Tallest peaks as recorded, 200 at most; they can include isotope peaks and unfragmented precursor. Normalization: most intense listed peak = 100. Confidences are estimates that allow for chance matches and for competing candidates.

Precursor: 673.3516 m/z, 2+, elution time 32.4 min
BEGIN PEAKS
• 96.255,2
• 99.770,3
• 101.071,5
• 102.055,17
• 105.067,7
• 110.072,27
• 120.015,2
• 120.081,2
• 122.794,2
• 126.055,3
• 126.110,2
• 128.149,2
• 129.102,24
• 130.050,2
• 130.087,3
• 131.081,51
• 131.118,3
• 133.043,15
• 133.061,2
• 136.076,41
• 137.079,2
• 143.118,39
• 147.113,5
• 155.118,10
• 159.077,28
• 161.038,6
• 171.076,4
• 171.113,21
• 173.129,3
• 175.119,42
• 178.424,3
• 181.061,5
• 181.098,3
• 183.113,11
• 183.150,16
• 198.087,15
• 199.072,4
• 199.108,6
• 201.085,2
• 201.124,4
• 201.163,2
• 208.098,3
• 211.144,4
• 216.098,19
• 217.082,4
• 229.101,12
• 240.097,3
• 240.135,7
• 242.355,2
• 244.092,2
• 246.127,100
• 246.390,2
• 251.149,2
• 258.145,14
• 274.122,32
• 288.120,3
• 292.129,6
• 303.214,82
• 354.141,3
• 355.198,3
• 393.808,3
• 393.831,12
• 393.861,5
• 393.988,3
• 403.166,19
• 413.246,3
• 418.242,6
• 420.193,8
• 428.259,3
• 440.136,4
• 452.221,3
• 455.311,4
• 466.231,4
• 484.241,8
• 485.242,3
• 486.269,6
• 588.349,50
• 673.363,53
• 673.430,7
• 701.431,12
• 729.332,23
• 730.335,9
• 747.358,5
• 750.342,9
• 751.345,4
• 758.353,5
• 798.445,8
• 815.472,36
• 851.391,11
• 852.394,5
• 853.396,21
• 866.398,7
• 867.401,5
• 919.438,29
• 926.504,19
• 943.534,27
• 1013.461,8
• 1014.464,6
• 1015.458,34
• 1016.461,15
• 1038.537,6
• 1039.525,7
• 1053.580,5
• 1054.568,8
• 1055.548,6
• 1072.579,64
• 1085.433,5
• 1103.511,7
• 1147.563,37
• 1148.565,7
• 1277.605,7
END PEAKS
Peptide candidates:
- C[+57.0215]LEQNLGIDKR (secure)
Modifications: carbamidomethylation on C1; Elemental formula: C55H96N18O19S; Calculated mass: 1344.6820 Da; Bond coverage: 8 of 10; Species: Schistosoma mansoni; Measured neutral mass: 1344.689 Da; Order not fixed by the main ion series: C1-L2, G7-I8
Explained peaks: 175.119 is y(1); 303.214 is y(2); 418.242 is y(3); 588.349 is y(5); 701.431 is y(6); 815.472 is y(7); 943.534 is y(8); 1072.579 is y(9); 274.122 is b(2); 403.166 is b(3); 758.353 is b(6); 798.445 is y(7)-NH3; 926.504 is y(8)-NH3; 1054.568 is y(9)-H2O; 1055.548 is y(9)-NH3; 133.043 is a(1); 246.127 is a(2); 143.118 is internal LG-CO; 171.113 is internal LG; 101.071 is imm Q; 102.055 is imm E

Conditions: Derived from Schistosoma mansoni. The sample: material: esophageal fragment; time: adult, 45 days after mouse infection. Digestion was done with trypsin.